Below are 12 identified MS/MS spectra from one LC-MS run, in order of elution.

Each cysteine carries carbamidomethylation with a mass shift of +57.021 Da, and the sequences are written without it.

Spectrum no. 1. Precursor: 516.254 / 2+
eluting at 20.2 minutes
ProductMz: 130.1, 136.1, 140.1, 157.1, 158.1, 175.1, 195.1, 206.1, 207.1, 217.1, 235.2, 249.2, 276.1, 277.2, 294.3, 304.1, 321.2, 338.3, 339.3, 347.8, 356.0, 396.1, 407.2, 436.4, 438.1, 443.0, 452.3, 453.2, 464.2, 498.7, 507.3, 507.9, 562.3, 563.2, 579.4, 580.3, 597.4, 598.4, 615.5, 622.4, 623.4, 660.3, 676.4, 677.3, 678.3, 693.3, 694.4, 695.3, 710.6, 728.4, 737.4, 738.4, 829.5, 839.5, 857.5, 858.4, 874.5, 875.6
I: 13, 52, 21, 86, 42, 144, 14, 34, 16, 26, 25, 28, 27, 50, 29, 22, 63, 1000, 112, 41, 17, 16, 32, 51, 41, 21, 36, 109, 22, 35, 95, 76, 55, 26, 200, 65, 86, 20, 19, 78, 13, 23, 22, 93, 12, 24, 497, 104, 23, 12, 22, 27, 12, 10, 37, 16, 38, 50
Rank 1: RHGLDN(deam)YR, almost certain, 99%
Modifications: deamidation on N6
Intensity explained: 71%
Bond coverage: 6 of 7
Protein: Lysozyme C (LYZ, P00698)
Measured neutral mass: 1030.493 Da
Assigned peaks: 338.3 y2; 694.4 b6; 579.4 b5; 175.1 y1; 453.2 y3; 695.3 b6 13C; 507.3 p-H2O 2+; 677.3 b6-NH3; 157.1 y1-H2O; 580.3 b5 13C; 321.2 y2-NH3; 562.3 b5-NH3; 136.1 immonium Y; 277.2 b2-NH3; 875.6 y7; 294.3 b2; 738.4 y6; 563.2 b5-NH3 13C; 676.4 b6-H2O; 464.2 b4; 678.3 b6-NH3 13C; 839.5 b7-H2O

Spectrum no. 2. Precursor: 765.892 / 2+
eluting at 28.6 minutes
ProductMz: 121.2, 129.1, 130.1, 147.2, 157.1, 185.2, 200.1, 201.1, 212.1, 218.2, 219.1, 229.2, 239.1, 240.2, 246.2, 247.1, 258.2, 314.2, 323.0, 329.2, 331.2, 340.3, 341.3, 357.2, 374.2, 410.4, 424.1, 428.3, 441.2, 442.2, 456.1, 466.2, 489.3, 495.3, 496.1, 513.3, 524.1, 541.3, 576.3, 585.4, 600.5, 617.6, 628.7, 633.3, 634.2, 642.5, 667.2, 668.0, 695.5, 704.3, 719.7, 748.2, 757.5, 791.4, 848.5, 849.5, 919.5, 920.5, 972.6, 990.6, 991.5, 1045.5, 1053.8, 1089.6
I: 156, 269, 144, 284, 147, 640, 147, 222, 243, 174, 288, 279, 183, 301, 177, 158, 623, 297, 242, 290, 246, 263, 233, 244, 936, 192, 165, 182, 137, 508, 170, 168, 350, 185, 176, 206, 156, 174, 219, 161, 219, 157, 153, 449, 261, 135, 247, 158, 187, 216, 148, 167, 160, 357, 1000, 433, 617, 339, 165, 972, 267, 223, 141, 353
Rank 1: LAEQVAAGSAGSN(deam)GAVK, almost certain, 99%
Modifications: deamidation on N13
Intensity explained: 55%
Bond coverage: 14 of 16
Protein: Enoyl-CoA hydratase/isomerase (MSMEG_4299, A0R088)
Measured neutral mass: 1529.769 Da
Assigned peaks: 848.5 y10; 990.6 y12; 374.2 y4; 185.2 b2; 919.5 y11; 442.2 b4; 633.3 y7; 849.5 y10 13C; 791.4 y9; 1089.6 y13; 489.3 y5; 920.5 y11 13C; 314.2 b3; 147.2 y1; 229.2 y2-NH3; 129.1 y1-H2O; 991.5 y12 13C; 357.2 y4-NH3; 576.3 y6; 704.3 y8; 513.3 a5; 246.2 y2; 541.3 b5; 157.1 a2

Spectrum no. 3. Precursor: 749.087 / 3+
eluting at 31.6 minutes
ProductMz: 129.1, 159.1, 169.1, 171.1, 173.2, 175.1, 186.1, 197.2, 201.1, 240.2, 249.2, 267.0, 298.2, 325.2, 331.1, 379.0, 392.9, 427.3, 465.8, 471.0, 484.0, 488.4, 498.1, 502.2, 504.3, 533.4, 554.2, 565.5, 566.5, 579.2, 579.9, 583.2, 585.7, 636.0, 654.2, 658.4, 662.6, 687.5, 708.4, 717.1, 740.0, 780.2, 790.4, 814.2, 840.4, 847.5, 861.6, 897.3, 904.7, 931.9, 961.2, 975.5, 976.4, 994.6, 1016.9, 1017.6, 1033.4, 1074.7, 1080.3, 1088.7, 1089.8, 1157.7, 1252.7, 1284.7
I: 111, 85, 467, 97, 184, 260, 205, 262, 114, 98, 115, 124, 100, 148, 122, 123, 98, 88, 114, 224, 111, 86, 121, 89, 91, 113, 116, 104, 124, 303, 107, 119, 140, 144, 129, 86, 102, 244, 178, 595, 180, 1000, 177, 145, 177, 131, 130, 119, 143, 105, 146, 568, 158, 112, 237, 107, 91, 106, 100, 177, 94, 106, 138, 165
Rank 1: PVQKPHPPIYIGGASEATVKR, almost certain, 99%
Modifications: none
Intensity explained: 53%
Bond coverage: 12 of 20
Measured neutral mass: 2244.239 Da
Assigned peaks: 780.2 y15 2+; 717.1 y20 3+; 975.5 y10; 169.1 a2; 579.2 b10 2+; 197.2 b2; 175.1 y1; 687.5 b6; 790.4 y7; 1088.7 y11; 976.4 y10 13C; 325.2 b3; 961.2 y18 2+; 636.0 b11 2+; 861.6 y8; 498.1 b9 2+; 897.3 y17 2+; 533.4 b5-NH3; 994.6 b9; 1074.7 y20 2+; 1157.7 b10; 392.9 b7 2+; 1089.8 y11 13C; 488.4 y10 2+

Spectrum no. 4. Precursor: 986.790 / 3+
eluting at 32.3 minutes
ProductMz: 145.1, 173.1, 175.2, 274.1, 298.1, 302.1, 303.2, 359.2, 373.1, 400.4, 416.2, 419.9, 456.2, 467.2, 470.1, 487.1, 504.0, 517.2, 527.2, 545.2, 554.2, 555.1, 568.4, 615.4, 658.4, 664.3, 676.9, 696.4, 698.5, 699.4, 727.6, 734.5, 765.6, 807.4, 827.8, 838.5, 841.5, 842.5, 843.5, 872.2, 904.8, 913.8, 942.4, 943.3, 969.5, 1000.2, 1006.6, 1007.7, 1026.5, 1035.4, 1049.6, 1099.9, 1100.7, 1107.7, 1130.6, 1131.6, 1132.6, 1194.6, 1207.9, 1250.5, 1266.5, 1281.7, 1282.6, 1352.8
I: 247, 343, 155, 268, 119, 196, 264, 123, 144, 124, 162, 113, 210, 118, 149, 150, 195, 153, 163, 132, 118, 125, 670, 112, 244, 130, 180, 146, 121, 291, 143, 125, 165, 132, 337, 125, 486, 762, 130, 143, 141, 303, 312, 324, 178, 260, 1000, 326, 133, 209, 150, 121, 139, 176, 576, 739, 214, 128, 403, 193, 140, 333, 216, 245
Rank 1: TAADDASEEADGGDTVTASSTPAAAKPAPGAR, almost certain, 99%
Modifications: none
Intensity explained: 50%
Bond coverage: 20 of 31
Protein: Protein-export membrane protein SecF (secF, I7G111)
Measured neutral mass: 2957.348 Da
Assigned peaks: 1006.6 y11; 568.4 y6; 1207.9 y26 2+; 173.1 b2; 827.8 y18 2+; 1281.7 y14; 1007.7 y11 13C; 942.4 y21 2+; 913.8 y20 2+; 303.2 y3; 145.1 a2; 1352.8 y15; 1282.6 y14 13C; 456.2 b5-H2O; 1035.4 y23 2+; 504.0 y11 2+; 676.9 y15 2+; 1107.7 y12; 527.2 b6-H2O; 175.2 y1; 517.2 a6; 696.4 y7; 727.6 y16 2+; 545.2 b6; 1194.6 y13; 838.5 y9; 400.4 y4; 359.2 b4; 1099.9 y24 2+; 419.9 y9 2+

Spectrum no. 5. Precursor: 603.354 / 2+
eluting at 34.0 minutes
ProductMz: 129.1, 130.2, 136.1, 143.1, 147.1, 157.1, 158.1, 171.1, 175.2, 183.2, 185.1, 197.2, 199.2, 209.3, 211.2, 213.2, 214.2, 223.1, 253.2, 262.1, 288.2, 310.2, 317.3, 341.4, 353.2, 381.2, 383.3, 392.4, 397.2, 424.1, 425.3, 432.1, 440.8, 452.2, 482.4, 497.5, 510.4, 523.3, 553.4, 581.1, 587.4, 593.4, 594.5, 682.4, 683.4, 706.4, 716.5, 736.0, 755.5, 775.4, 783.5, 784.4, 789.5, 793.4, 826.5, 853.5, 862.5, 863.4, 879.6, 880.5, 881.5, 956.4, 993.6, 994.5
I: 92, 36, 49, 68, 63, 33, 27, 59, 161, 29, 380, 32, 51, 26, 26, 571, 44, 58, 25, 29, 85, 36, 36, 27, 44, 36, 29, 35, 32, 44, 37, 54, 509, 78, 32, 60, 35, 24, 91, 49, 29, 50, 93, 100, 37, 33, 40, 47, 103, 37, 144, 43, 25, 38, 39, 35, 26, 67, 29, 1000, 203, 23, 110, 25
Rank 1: VLIPTQ(deam)QHIR, highly likely, 85%; or VLIPTQQ(deam)HIR, less likely, 15%
Modifications: deamidation on Q6
Intensity explained: 64%
Bond coverage: 8 of 9
Protein: Isocitrate lyase (icl, I7G4E1)
Measured neutral mass: 1204.693 Da
Assigned peaks (best match): 880.5 y7; 213.2 b2; 440.8 y7 2+; 185.1 a2; 881.5 y7 13C; 175.2 y1; 783.5 y6; 993.6 y8; 682.4 y5; 594.5 p-H2O 2+; 553.4 y4; 288.2 y2; 784.4 y6 13C; 425.3 y3; 683.4 y5 13C; 862.5 y7-H2O; 994.5 y8 13C

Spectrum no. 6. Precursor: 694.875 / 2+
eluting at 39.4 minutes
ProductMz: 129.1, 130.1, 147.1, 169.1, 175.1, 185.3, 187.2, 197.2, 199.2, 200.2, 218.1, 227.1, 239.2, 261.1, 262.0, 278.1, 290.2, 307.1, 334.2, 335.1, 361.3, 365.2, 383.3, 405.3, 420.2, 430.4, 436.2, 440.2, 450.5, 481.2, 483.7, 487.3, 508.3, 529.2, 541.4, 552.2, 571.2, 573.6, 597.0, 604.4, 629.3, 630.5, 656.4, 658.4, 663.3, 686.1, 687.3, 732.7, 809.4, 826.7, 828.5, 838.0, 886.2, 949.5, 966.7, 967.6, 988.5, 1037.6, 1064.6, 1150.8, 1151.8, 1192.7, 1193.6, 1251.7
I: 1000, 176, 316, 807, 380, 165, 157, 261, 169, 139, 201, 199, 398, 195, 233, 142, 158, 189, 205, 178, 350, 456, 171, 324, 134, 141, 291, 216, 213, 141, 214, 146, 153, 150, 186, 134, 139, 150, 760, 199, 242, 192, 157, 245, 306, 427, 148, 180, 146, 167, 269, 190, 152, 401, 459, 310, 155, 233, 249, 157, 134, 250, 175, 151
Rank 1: PVKDADEVVAFAK, almost certain, 99%
Modifications: none
Intensity explained: 38%
Bond coverage: 7 of 12
Protein: Biotin-dependent acyl-coenzyme A carboxylase alpha3 subunit (accA3, I7G6G9)
Measured neutral mass: 1387.735 Da
Assigned peaks: 129.1 y1-H2O; 169.1 a2; 597.0 y11 2+; 365.2 y3; 686.1 p-H2O 2+; 949.5 y9; 147.1 y1; 436.2 y4; 197.2 b2; 1192.7 y11; 1064.6 y10; 440.2 b4; 218.1 y2; 307.1 b3-H2O; 1193.6 y11 13C

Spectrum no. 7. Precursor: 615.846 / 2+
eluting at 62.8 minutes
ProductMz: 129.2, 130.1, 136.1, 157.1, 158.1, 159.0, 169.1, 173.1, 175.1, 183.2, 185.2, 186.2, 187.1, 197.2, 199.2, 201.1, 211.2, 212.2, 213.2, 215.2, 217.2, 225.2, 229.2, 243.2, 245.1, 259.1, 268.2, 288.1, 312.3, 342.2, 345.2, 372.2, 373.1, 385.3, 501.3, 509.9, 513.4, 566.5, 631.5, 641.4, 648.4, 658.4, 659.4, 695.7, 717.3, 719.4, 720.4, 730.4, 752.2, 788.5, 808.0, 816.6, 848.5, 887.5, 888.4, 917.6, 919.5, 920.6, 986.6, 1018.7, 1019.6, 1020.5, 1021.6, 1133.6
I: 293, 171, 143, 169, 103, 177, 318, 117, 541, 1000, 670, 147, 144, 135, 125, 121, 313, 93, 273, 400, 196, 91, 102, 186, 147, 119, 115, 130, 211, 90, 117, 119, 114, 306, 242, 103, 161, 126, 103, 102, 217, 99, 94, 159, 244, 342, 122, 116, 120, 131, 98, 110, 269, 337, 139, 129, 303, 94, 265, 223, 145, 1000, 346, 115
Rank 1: PITAEAFGVVAR, almost certain, 99%
Modifications: none
Intensity explained: 41%
Bond coverage: 9 of 11
Protein: phosphoserine phosphatase (serB, A0QRA0)
Measured neutral mass: 1229.677 Da
Assigned peaks: 183.2 a2; 1020.5 y10; 175.1 y1; 1021.6 y10 13C; 719.4 y7; 211.2 b2; 919.5 y9; 848.5 y8; 501.3 y5; 648.4 y6; 312.3 b3; 157.1 y1-H2O; 720.4 y7 13C; 345.2 y3; 730.4 b7; 1133.6 y11; 920.6 y9 13C

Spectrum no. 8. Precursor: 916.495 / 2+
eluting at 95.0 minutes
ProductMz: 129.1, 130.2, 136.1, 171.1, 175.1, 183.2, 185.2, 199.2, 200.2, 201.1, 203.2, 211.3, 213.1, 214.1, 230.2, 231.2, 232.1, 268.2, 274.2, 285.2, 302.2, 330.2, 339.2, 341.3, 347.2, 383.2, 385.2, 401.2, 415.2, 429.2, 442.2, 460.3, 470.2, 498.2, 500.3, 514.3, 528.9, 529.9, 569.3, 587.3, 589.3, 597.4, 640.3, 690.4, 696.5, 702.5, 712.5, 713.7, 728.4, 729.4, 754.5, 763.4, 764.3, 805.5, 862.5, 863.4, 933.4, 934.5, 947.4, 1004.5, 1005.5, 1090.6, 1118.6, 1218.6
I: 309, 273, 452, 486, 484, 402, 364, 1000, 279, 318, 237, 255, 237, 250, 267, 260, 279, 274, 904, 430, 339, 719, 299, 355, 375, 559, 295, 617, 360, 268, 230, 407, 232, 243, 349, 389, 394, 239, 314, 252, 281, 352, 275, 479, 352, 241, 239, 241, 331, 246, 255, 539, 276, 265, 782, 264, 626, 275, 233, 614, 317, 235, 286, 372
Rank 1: VVMVALTLAAGDTELAEK isolated at M+1, almost certain, 99%
Modifications: none
Intensity explained: 39%
Bond coverage: 13 of 17
Protein: Ribonucleoside-diphosphate reductase subunit alpha 1 (nrdE1, P0CG99)
Measured neutral mass: 1830.975 Da (M+1 peak)
Assigned peaks: 199.2 b2; 862.5 y8; 330.2 b3; 933.4 y9; 1004.5 y10; 171.1 a2; 690.4 y6; 460.3 y4; 347.2 y3; 1218.6 y12; 696.5 b7-H2O; 500.3 b5; 302.2 a3; 1005.5 y10 13C; 129.1 y1-H2O; 589.3 y5; 934.5 y9 13C; 429.2 b4; 805.5 y7; 863.4 y8 13C; 442.2 y4-H2O

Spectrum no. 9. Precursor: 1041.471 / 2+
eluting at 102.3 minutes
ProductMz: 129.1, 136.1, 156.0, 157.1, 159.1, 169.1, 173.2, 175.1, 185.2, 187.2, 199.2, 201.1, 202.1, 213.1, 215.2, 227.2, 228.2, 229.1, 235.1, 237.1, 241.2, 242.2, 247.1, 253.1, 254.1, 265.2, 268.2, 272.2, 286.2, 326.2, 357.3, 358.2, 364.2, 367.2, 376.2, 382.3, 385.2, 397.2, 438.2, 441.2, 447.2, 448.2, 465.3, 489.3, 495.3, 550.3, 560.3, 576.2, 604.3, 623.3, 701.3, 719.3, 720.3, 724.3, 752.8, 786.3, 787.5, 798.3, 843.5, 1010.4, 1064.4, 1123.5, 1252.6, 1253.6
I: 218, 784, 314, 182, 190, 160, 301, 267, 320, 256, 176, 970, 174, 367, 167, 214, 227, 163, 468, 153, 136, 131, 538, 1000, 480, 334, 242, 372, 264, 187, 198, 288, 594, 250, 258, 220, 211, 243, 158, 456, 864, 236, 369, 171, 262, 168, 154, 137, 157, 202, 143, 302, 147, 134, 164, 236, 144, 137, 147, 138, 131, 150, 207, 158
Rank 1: AEYTLPDLDYDYGALEPH, almost certain, 99%
Modifications: none
Intensity explained: 42%
Bond coverage: 11 of 17
Protein: Superoxide dismutase [Mn] (sodA, A0R652)
Measured neutral mass: 2080.927 Da
Assigned peaks: 253.1 y2; 201.1 b2; 447.2 b4-H2O; 136.1 immonium Y; 364.2 b3; 235.1 y2-H2O; 465.3 b4; 156.0 y1; 173.2 a2; 495.3 y4; 786.3 y7; 448.2 b4-H2O 13C; 382.3 y3; 623.3 y6; 550.3 a5; 752.8 y13 2+; 560.3 b5-H2O; 1064.4 y9

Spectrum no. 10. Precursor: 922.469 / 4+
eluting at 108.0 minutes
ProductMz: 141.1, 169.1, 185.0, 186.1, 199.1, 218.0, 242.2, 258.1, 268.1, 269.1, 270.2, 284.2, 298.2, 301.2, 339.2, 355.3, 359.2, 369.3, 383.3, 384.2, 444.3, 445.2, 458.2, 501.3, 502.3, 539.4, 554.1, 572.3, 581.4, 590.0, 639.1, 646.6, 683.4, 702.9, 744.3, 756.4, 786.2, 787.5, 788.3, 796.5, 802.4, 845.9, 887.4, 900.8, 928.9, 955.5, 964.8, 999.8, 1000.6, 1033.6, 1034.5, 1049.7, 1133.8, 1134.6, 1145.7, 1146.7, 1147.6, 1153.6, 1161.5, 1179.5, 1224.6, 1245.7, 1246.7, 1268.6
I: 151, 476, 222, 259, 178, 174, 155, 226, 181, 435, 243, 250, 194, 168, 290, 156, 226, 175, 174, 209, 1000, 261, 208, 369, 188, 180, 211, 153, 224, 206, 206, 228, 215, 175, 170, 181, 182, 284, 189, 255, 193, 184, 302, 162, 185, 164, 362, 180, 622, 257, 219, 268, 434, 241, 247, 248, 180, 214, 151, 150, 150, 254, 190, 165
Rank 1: VGLINWLIQDPGNPAVAAEQEFVSHLAEQDPAEK isolated at M+1, highly likely, 90%
Modifications: none
Intensity explained: 31%
Bond coverage: 11 of 33
Measured neutral mass: 3685.847 Da (M+1 peak)
Assigned peaks: 444.3 y4; 1000.6 y9; 1133.8 y21 2+; 964.8 y17 2+; 887.4 y8; 1049.7 y19 2+; 445.2 y4 13C; 796.5 b7; 683.4 b6; 928.9 y16 2+; 756.4 y21 3+; 383.3 b4; 355.3 a4; 242.2 a3; 1224.6 y11

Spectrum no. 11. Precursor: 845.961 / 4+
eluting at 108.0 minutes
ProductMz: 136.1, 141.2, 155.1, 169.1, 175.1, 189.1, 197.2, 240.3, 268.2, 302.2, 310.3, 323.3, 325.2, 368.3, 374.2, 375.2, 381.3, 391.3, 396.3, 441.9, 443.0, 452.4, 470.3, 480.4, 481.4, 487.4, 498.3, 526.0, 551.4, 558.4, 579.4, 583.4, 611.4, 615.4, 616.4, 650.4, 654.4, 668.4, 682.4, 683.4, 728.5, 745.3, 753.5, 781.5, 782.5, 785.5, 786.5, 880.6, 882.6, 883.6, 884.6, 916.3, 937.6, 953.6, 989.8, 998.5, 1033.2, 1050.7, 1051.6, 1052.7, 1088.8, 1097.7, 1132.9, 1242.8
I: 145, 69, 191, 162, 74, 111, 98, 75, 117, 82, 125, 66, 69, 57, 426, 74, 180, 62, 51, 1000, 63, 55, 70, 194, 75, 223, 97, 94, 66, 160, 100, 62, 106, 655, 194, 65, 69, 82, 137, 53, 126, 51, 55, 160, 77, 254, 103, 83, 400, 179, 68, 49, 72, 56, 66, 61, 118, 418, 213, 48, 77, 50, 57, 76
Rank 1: MGLPVLAVVGYAQSFADGVH(ox)TSIPAPGLGALGAAR isolated at M+1, highly likely, 90%
Modifications: oxidation on H20
Intensity explained: 72%
Bond coverage: 18 of 34
Protein: Fatty acid synthase (MSMEI_4637, I7GCU8)
Measured neutral mass: 3379.815 Da (M+1 peak)
Assigned peaks: 441.9 y10 2+; 615.4 y7; 374.2 y4; 1050.7 y12; 882.6 y10; 785.5 y9; 487.4 y5; 1051.6 y12 13C; 616.4 y7 13C; 480.4 b5-H2O; 381.3 b4-H2O; 883.6 y10 13C; 781.5 b8; 558.4 y6; 136.1 immonium Y; 682.4 b7; 728.5 y8; 189.1 b2; 611.4 b6; 786.5 y9 13C; 498.3 b5; 526.0 y12 2+; 880.6 b9; 302.2 b3; 782.5 b8 13C; 481.4 b5-H2O 13C; 175.1 y1; 375.2 y4 13C; 937.6 b10; 654.4 a7; 583.4 a6; 953.6 y11; 683.4 b7 13C

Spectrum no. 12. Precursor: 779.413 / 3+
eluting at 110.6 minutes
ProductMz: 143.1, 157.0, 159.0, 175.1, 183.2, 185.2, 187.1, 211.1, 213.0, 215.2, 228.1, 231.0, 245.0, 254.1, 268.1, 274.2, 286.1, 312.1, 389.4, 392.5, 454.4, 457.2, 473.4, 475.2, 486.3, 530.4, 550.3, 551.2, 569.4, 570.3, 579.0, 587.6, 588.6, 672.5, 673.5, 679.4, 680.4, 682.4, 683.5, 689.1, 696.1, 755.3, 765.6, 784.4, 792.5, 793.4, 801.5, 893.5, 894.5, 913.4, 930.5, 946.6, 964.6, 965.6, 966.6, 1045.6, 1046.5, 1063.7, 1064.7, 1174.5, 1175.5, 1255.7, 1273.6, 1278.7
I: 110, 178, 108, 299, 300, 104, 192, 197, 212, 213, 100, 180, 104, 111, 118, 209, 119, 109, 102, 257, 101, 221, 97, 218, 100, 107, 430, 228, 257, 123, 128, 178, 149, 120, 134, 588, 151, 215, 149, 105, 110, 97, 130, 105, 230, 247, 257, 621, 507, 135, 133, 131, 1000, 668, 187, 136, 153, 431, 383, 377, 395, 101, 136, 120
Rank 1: PITSSTLTEEDVVATIEYLVR, almost certain, 99%
Modifications: none
Intensity explained: 52%
Bond coverage: 15 of 20
Protein: DNA-directed RNA polymerase subunit beta (rpoB, P60281)
Measured neutral mass: 2335.217 Da
Assigned peaks: 964.6 y8; 965.6 y8 13C; 893.5 y7; 679.4 y5; 1063.7 y9; 550.3 y4; 1174.5 b11; 183.2 a2; 175.1 y1; 569.4 b6-H2O; 801.5 b8; 792.5 y6; 682.4 b7-H2O; 274.2 y2; 211.1 b2; 680.4 y5 13C; 1273.6 b12; 1045.6 y9-H2O; 930.5 b9; 579.0 b11-H2O 2+; 570.3 b6-H2O 13C; 312.1 b3; 530.4 b10 2+; 486.3 b5

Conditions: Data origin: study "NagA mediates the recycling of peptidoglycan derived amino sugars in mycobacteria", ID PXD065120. In terms of species, the sample is from Mycolicibacterium smegmatis. Sample conditions: material: whole cells; medium: Middlebrook 7H9; time: mid-exponential phase (OD600 0.8); genotype: wild type. Proteins were cut into peptides with trypsin. Which instrument? Orbitrap Fusion. Fragment m/z values are accurate only to about 0.5.